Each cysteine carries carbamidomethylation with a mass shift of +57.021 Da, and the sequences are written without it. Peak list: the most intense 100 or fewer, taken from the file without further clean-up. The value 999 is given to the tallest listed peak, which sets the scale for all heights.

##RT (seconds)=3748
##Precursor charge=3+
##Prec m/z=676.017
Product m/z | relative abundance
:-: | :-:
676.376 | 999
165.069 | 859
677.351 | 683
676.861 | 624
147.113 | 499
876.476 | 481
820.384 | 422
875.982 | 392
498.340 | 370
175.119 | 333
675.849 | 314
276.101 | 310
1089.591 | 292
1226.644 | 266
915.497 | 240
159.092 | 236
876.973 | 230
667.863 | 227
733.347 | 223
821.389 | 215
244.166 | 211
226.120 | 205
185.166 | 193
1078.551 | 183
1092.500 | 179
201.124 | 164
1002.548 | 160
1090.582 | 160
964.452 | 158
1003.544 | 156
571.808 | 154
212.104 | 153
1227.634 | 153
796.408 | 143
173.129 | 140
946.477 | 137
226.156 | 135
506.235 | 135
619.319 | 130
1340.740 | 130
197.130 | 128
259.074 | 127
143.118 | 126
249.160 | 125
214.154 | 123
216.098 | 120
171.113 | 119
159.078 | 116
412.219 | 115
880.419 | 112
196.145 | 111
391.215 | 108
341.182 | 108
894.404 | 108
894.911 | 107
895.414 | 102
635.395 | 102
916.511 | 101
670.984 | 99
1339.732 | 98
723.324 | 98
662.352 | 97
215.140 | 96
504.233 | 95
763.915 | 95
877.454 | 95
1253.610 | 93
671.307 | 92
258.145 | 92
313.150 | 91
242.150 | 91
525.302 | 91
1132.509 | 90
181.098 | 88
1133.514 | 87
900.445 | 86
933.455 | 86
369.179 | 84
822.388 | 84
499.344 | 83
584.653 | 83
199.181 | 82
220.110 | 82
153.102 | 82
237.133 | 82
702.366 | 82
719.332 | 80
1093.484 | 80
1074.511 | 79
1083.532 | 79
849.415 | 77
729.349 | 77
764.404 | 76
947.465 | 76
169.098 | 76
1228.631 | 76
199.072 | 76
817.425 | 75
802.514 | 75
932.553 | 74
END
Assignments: 175.119 -> y1, 498.340 -> y4, 635.395 -> y5, 1002.548 -> y8, 1089.591 -> y9, 1226.644 -> y10, 1339.732 -> y11, 875.982 -> y15²⁺, 276.101 -> b2, 212.104 -> b2-CH4SO, 259.074 -> b2-NH3, 504.233 -> b9-NH3²⁺, 499.344 -> y4 M+1, 1003.544 -> y8 M+1, 1340.740 -> y11 M+1
Leading candidate: M[Oxidation]QPQSVLHSGYFHPLLR - 0.99
Calculated monoisotopic mass: 2025.0255 Da
Bonds covered: 8 of 16
Protein's organism: Homo sapiens
Measured neutral mass: 2025.029 Da

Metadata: Source species: Homo sapiens. Sample details: material: wound fluid; clinical group: fingertip amputation wound; treatment: silicone finger cap. The protease here was trypsin. Instrument used: Q Exactive HF.